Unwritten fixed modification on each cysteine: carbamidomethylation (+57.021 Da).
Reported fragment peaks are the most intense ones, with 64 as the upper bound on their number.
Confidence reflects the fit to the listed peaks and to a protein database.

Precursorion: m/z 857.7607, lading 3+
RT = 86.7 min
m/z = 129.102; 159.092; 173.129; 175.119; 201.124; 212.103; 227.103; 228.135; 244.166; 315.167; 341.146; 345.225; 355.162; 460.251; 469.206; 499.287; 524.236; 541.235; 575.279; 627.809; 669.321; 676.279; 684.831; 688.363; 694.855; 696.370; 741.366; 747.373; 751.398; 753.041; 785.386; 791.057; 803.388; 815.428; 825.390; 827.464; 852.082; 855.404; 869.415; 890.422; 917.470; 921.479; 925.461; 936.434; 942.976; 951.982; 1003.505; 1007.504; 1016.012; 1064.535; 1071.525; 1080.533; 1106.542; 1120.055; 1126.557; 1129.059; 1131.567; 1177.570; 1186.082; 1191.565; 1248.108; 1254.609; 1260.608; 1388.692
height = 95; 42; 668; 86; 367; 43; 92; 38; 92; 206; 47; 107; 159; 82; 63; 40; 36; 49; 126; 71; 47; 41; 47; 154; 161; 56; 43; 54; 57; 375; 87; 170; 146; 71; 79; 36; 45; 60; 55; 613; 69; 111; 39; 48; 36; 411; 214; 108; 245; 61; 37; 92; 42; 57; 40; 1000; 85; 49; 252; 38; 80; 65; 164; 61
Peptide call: SLNPEQWSQLKEQISDIDDAVR
Est. probability: 0.99
Not ruled out: none
Mods: none
Formula: C110H175N31O40
Calculated mass: 2570.2613 Da
Precursor error: -0.4 ppm
Share of listed intensity explained: 84%
Backbone bonds with an ion: 19 of 21
Source protein: Activated RNA polymerase II transcriptional coactivator p15 (SUB1, P53999)
Protein positions: 104-125
Species: Homo sapiens
Neutral mass: 2570.260 Da
Ions assigned: y1 (175.119), y3 (345.225), y4 (460.251), y5 (575.279), y6 (688.363), y7 (803.388), y8 (890.422), y9 (1003.505), y10 (1131.567), y11 (1260.608), y12 (1388.692), y12^2 (694.855), y13^2 (751.398), y14^2 (815.428), y16^2 (951.982), y17^2 (1016.012), y18^2 (1080.533), y19^2 (1129.059), y19^3 (753.041), y20^2 (1186.082), y20^3 (791.057), b2 (201.124), b3 (315.167), b6 (669.321), b7 (855.404), y7-18 (785.386), y16-18^2 (942.976), y17-17^2 (1007.504), y18-18^2 (1071.525), y19-18^2 (1120.055), y20-17^2 (1177.570), b5-17 (524.236), a2 (173.129), precursor-17^3 (852.082), internal NP (212.103), internal PE (227.103), internal LN (228.135), internal NPE (341.146), internal PEQ (355.162), internal NPEQ (469.206), internal QLKE (499.287), imm(W) (159.092)

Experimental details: This one is from Homo sapiens. For these spectra the fragmentation method was HCD.